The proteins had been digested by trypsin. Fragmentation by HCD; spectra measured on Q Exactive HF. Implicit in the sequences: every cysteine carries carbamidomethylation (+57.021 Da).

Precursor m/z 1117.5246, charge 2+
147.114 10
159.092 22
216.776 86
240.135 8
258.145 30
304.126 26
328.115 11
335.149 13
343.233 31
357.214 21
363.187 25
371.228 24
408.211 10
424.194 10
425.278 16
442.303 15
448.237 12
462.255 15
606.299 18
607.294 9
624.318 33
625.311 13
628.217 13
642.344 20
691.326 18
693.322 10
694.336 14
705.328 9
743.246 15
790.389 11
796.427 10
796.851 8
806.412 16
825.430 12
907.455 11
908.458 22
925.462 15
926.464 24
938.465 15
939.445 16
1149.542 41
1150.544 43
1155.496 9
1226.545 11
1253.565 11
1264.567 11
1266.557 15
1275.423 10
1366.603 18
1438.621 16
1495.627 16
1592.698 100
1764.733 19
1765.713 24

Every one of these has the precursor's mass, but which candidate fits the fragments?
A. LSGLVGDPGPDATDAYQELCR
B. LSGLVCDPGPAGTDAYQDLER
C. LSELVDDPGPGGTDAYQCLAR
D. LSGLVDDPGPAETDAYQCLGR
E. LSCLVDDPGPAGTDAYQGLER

Pick A, LSGLVGDPGPDATDAYQELCR.

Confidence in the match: 99%
Annotation: 240.135: b3-18, 258.145: b3, 335.149: y2, 343.233: a4, 357.214: internal SGLV, 371.228: b4, 448.237: y3, 642.344: b7, 705.328: y5, 796.427: b9, 796.851: y14^2, 939.445: y7, 1155.496: y9, 1226.545: y10, 1438.621: y12, 1495.627: y13, 1592.698: y14, 1764.733: y16